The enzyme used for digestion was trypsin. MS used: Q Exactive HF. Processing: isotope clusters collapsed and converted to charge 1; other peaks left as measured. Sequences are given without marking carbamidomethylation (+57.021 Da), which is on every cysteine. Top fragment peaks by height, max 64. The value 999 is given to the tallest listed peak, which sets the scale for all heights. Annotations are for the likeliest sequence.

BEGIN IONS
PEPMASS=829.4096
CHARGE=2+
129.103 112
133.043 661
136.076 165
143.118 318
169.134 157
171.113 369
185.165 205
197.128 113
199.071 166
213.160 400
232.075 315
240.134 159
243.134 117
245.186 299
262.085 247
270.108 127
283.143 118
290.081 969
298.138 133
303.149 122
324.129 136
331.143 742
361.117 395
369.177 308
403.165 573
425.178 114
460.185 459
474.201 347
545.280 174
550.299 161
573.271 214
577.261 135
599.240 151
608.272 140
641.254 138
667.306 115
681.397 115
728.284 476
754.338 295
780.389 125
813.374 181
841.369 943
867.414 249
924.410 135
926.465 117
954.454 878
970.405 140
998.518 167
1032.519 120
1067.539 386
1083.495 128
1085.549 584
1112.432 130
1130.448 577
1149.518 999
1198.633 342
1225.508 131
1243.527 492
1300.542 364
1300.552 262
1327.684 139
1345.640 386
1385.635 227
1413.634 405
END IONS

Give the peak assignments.
ion	m/z
y2	245.186
y6	681.397
y9	998.518
y10	1085.549
y11	1198.633
y12	1327.684
b2	171.113
b3	331.143
b4	460.185
b5	573.271
b12	1300.552
b13	1413.634
y10-18	1067.539
a2	143.118
a3	303.149
a5	545.280
a13	1385.635
internal EGH	324.129
internal ACE	361.117
internal CEL	403.165
internal TEGH	425.178
internal ACEL	474.201
immonium C(cam)	133.043

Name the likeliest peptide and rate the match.
VACELSSTEGHELIL - 99%

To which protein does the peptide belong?
ATP-dependent RNA helicase DOB1 (BJF96_g3877, A0AA44WN79), residues 939 to 953; the same sequence is also encoded elsewhere (other genes: 1).